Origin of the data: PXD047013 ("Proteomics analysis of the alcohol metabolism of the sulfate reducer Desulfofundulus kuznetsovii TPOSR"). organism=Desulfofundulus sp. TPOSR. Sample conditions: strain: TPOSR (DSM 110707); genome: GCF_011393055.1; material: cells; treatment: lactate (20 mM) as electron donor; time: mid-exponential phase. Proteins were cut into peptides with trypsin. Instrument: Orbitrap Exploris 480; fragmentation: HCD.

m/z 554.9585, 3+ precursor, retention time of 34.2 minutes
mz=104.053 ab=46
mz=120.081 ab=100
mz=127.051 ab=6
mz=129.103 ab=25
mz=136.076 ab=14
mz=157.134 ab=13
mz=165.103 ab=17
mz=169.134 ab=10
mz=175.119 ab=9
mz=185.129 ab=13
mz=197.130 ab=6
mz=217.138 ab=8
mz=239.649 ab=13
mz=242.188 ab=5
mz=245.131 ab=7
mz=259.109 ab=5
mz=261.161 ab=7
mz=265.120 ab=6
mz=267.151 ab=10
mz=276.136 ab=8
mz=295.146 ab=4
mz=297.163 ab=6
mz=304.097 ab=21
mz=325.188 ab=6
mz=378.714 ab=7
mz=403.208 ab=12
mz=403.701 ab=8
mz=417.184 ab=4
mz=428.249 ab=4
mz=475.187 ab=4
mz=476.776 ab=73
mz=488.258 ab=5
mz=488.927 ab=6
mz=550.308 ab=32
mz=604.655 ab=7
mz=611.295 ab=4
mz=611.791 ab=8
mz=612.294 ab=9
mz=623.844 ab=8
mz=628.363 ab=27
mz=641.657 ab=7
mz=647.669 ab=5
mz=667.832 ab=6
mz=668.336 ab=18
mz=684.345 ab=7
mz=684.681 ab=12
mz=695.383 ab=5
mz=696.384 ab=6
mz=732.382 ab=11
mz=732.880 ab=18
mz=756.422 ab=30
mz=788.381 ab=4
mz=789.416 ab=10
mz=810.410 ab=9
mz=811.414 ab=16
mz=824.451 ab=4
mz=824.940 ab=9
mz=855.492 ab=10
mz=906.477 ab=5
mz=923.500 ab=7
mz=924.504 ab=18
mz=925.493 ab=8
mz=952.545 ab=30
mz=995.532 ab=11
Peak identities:
imm(F) 120.081
y9^2+ 476.776
imm(M) 104.053
y10^2+ 550.308
y7 756.422
y9 952.545
y5 628.363
b3 304.097
int PV-CO 169.134
int FF-CO 267.151
y8 855.492
y1 175.119
int ML-CO 217.138
y11^2+ 623.844
y7^2+ 378.714
int ML 245.131
int LF 261.161
int PVGA 325.188
int PV 197.130
y8^2+ 428.249
b4 417.184
int FF 295.146
Candidate: GDMLFFPVGAPKPMR, 0.99
Molecular formula: C77H119N19O18S2
Precursor mass error: +6.9 ppm
Explained intensity: 54%
Stretches of unproven order: G1-M3, G9-A10, P11-M14